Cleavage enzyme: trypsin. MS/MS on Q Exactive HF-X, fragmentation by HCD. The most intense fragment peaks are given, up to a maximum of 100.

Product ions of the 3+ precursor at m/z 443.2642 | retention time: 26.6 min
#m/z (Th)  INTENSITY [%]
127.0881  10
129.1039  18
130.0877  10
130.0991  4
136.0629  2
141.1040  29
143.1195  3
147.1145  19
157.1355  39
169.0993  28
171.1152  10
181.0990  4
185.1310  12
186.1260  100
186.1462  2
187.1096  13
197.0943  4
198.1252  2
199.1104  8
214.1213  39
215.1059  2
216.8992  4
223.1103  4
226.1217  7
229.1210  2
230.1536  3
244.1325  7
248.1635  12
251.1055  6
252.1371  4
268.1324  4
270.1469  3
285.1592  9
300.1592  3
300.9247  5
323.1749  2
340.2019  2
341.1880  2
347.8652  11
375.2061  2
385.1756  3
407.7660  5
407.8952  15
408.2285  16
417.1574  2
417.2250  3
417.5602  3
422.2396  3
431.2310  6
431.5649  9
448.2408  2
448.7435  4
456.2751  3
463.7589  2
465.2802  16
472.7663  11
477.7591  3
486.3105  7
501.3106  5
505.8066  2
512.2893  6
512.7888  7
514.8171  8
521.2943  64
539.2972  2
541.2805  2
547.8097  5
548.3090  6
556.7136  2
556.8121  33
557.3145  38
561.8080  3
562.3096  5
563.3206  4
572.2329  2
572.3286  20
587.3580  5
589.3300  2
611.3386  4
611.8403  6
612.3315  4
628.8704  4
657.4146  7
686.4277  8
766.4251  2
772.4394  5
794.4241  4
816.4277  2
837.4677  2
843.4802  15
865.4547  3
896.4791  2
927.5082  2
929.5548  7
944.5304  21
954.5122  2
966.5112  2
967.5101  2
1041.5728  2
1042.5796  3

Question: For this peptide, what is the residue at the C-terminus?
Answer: Residue: lysine (K).

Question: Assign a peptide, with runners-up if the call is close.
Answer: ALDVDKVTPNKK
Chance of being right: 0.99

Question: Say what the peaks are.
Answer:
  147.1145 y1
  486.3105 y4
  587.3580 y5
  686.4277 y6
  407.7660 y7^2+
  929.5548 y8
  465.2802 y8^2+
  514.8171 y9^2+
  572.3286 y10^2+
  628.8704 y11^2+
  185.1310 b2
  300.1592 b3
  129.1039 y1-H2O
  130.0877 y1-NH3
  456.2751 y8-H2O^2+
  505.8066 y9-H2O^2+
  563.3206 y10-H2O^2+
  157.1355 a2
Looks chimeric with: NVAPTADRPGVTK [z=3] - b2 214.1213, y2 248.1635, b3 285.1592, y5 501.3106, y6 657.4146, y7 772.4394, y8 843.4802, y9 944.5304